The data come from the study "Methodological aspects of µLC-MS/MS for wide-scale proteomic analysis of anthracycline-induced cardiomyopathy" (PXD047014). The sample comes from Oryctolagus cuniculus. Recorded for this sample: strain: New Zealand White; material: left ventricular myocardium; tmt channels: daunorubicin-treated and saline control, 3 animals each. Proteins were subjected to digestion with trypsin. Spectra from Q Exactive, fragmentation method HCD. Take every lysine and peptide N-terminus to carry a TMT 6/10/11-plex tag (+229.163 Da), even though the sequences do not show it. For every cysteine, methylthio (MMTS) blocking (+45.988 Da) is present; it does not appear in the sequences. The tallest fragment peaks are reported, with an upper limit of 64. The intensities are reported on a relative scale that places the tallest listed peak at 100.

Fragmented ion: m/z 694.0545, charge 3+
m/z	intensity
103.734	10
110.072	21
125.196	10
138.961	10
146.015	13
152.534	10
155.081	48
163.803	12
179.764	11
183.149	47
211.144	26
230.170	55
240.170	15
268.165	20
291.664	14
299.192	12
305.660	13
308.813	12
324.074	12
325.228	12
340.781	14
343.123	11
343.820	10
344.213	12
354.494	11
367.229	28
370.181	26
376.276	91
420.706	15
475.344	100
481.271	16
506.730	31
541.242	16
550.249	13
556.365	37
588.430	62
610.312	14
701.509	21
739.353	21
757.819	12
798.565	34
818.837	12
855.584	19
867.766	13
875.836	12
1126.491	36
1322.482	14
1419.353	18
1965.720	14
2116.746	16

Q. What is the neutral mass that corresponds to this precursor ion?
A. 2079.142 Da, found by subtracting 1.00728 from the m/z and multiplying the difference by 3.

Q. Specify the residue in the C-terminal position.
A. Lysine, symbol K.

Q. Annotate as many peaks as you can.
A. y1 +K = 376.276, y2 +V = 475.344, y3 +I = 588.430, y4 +L = 701.509, y5 +P = 798.565, y6 +G = 855.584, b1 +H = 367.229, b2 +N = 481.271, b3 +E = 610.312, b3^2 = 305.660, b4 +E = 739.353, b4^2 = 370.181, b5^2 +T = 420.706, b7^2 +GD = 506.730, b8 +N = 1126.491, int(GP) = 155.081, int(PL-CO) = 183.149, int(PL) = 211.144, int(GPL) = 268.165, imm. H = 110.072, whole tag = 230.170

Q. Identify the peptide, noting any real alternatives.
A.
1) HNEETGDNVGPLIVK	very high